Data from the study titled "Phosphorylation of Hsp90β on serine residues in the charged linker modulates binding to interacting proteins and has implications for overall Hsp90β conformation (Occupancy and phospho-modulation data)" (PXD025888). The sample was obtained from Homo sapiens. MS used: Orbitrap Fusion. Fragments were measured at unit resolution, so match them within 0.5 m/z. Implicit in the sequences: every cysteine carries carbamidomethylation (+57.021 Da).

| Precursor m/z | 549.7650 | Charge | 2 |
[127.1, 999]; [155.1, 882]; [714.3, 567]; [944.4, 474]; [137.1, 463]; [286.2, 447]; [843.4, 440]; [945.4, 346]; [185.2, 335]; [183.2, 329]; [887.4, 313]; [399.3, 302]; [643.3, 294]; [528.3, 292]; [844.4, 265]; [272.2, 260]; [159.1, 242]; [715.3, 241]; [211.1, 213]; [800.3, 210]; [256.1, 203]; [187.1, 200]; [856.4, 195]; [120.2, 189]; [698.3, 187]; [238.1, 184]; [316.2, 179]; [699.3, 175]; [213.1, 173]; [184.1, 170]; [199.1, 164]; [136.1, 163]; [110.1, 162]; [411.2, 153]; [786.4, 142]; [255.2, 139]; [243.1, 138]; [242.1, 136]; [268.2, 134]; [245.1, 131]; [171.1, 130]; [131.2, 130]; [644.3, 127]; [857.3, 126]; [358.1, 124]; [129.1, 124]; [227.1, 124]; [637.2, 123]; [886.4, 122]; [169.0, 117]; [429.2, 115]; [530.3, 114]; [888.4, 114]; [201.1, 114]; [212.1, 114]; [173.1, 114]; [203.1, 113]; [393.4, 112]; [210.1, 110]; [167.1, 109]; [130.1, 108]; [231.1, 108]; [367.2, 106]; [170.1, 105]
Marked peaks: y(2) +MK(+8.01) = 286.2, y(3) +L = 399.3, y(4) +E = 528.3, y(5) +D = 643.3, y(6) +A = 714.3, y(7) +E = 843.4, y(8) +T = 944.4, b(3) +GPT = 256.1, y(2)-H2O = 268.2, b(3)-H2O = 238.1, b(4)-H2O = 367.2, a(2) = 127.1, y(1)-H2O or b(2)-H2O = 137.1, y(1) or b(2) = 155.1, y(5) M+1 = 644.3, y(6) M+1 = 715.3, y(7) M+1 = 844.4, y(8) M+1 = 945.4
Matches: {"GPTEADELMK(+8.01)": 0.99}
Monoisotopic mass: 1097.5154 Da
Share of listed intensity explained: 48%
Backbone bonds with an ion: 7 of 9
Protein match: Glucose-6-phosphate 1-dehydrogenase (G6PD, P11413)
Protein's organism: Homo sapiens
Precursor neutral mass: 1097.515 Da